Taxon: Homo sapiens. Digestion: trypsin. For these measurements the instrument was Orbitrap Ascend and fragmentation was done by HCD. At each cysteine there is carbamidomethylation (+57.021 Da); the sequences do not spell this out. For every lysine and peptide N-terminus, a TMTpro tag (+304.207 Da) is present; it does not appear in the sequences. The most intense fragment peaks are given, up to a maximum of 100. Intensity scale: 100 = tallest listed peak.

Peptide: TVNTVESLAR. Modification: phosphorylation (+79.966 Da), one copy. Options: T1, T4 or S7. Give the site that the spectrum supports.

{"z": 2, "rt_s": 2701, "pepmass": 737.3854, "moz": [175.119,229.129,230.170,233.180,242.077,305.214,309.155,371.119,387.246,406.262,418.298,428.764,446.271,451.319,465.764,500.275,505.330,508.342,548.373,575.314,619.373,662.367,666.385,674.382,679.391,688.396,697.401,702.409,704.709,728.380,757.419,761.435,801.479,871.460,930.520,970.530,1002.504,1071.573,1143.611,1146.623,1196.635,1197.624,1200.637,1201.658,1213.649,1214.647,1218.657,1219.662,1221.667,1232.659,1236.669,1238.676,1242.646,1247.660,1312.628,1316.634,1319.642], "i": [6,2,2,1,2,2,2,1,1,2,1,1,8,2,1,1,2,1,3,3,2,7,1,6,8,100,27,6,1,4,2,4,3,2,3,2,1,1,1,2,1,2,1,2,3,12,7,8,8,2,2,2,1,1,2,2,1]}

The modification is placed on T4, which gives TVNT[+79.9663]VESLAR. Take b1 at 406.262, b2 at 505.330 and b3 at 619.373: this evidence fits T4 and not T1. Supporting ion data: y4 at 446.271, y5 at 575.314 and y6 at 674.382. Fit: T4, not S7.

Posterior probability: 99%
Labelled peaks:
688.396: p-H3PO4++
446.271: y4
674.382: y6
702.409: b4-H3PO4
175.119: y1
728.380: p-H2O++
801.479: b5-H3PO4
575.314: y5
930.520: b6-H3PO4
970.530: y9-H3PO4
619.373: b3
871.460: y8-H3PO4
406.262: b1
757.419: y7-H3PO4
305.214: cleaved tag
229.129: y2-NH3
505.330: b2